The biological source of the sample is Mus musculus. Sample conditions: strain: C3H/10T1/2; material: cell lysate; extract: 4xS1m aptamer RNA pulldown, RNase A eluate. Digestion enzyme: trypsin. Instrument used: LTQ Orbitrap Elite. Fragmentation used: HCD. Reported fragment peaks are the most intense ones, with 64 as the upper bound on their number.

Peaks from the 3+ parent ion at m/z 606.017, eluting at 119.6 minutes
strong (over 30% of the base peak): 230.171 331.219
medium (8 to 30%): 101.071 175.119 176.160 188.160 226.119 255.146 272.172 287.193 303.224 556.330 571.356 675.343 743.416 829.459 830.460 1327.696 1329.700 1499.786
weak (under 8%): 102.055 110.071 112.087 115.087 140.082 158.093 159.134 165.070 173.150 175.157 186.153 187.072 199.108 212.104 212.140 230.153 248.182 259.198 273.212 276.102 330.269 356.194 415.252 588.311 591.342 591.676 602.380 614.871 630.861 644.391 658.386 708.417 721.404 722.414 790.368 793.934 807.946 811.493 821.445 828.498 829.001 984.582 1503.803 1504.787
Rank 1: (tmt)-TPQLK(tmt)DSSQTPR, very strong
Modifications: a TMT 6/10/11-plex tag on the N-terminus and a TMT 6/10/11-plex tag on K5
Calculated mass: 1815.0256 Da
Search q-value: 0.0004
Observed mass: 1815.029 Da
Stretches of unproven order: P2-Q3, L4-K5
Fragment annotation: 230.171 is cleaved tag; 331.219 is b1; 255.146 is y2-17; 743.416 is y11^2; 303.224 is a1; 675.343 is y6; 175.119 is y1; 272.172 is y2; 571.356 is b6^2; 101.071 is imm. Q; 556.330 is b3; 722.414 is b9^2; 112.087 is imm. R-17; 158.093 is y1-17; 790.368 is y7; 658.386 is b8^2; 614.871 is b7^2; 630.861 is y9^2; 356.194 is y3-17; 588.311 is y5; 811.493 is int PQLK(tmt)D